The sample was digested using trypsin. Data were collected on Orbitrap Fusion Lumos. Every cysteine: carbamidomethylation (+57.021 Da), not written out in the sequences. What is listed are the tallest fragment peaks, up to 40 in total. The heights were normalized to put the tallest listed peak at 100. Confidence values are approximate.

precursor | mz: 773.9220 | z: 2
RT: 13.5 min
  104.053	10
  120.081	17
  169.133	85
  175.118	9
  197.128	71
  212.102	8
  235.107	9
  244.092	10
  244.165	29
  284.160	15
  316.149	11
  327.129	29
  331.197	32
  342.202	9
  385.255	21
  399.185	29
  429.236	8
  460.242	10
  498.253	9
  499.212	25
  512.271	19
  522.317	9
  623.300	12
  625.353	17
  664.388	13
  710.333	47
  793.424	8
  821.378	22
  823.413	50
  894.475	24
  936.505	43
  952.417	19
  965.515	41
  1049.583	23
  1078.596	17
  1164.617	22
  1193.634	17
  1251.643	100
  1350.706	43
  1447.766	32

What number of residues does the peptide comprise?
14 residues long.

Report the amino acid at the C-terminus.
K = lysine.

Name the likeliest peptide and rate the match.
  VPVSDLLLSYESPK (0.99)

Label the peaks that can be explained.
a2 (169.13); b2 (197.13); y2 (244.17); internal-PVS (284.16); internal-SDL (316.15); y3 (331.20); internal-DLL (342.20); internal-PVSD (399.19); internal-SDLL (429.24); y4 (460.24); b5 (498.25); internal-PVSDL (512.27); y5 (623.30); internal-PVSDLL (625.35); y6 (710.33); y7 (823.41); y8 (936.51); y9 (1049.58); y10 (1164.62); y11 (1251.64); y12 (1350.71); y13 (1447.77)

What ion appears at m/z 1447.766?
The peak at m/z 1447.766 is the ion y13, which here means the last 13 residues (PVSDLLLSYESPK), charge 1+.